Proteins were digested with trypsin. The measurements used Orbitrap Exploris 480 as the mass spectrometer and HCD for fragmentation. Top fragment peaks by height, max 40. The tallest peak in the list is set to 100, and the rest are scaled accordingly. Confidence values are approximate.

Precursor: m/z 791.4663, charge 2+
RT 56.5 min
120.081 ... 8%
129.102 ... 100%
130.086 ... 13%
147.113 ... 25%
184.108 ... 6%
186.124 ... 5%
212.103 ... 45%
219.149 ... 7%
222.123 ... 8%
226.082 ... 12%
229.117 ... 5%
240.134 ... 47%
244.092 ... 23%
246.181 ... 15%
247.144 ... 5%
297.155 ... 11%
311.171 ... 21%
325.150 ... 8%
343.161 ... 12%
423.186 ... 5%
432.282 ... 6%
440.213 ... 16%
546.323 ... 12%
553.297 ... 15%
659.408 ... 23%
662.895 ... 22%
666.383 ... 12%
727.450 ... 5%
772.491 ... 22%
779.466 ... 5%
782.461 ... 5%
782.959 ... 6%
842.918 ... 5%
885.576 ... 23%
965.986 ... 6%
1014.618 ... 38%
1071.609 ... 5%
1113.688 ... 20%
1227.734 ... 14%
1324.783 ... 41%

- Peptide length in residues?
  14 residues.

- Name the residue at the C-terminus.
  Lysine [K].

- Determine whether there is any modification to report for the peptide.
  None.

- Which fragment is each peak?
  [(129.102, "y1-18"), (240.134, "b2-18"), (212.103, "int. PN"), (1324.783, "y12"), (1014.618, "y9"), (147.113, "y1"), (659.408, "y6"), (885.576, "y8"), (662.895, "y12^2"), (772.491, "y7"), (311.171, "int. PNV"), (1113.688, "y10"), (440.213, "int. PNVE"), (246.181, "y2"), (553.297, "int. PNVEL"), (1227.734, "y11"), (130.086, "y1-17"), (546.323, "y5"), (343.161, "int. NVE"), (666.383, "int. PNVELI"), (325.150, "int. NVE-18"), (184.108, "int. PN-28"), (782.959, "prec-18^2 iso1"), (432.282, "y4"), (782.461, "prec-18^2"), (229.117, "int. VE")]

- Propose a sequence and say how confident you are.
  EKPNVELILNSVVK
Probability correct: 0.99